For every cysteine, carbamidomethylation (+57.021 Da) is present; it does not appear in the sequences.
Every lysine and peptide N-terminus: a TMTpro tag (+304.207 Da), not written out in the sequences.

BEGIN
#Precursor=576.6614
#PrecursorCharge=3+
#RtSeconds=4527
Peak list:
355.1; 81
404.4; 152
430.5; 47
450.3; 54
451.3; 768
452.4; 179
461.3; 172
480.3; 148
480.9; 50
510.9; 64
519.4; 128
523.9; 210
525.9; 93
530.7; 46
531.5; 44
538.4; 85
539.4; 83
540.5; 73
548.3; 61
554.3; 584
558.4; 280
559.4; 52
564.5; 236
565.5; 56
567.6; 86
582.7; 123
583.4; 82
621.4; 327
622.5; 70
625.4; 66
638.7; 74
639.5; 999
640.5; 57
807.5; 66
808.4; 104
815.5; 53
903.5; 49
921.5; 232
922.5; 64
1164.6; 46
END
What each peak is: y4++ at 404.4 | y1 at 451.3 | y1 13C at 452.4 | b5++ or y5++ at 461.3 | b6++ at 554.3 | y2 at 564.5 | y2 13C at 565.5 | y7++ or b7++ at 582.7 | y3 at 621.4 | y3 13C at 622.5 | b8++ at 639.5 | y4 at 807.5 | b4 at 808.4 | b5 at 921.5 | b5 13C at 922.5 | b7 at 1164.6
Sequences that fit:
1) EMENLWGIK, 0.99
PTMs: only the fixed ones
Formula: C66[13C]14H128N14[15N]4O21S
Error: +2.9 ppm
Bonds covered: 5 of 8
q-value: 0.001
Protein's organism: Homo sapiens
Observed mass: 1726.962 Da

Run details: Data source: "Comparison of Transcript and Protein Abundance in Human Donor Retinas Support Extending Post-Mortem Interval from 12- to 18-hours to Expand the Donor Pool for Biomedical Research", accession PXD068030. Sample origin: Homo sapiens. Recorded for this sample: material: retina (macular punch inferior to fovea); mixed in multiplex: post-mortem interval 12 h and 18 h, 7 donors; fraction: high pH fraction 30% acetonitrile. The peptides come from proteins digested with trypsin. The spectra come from Orbitrap Eclipse, and fragmentation was by CID. Fragments were measured at unit resolution, so match them within 0.5 m/z.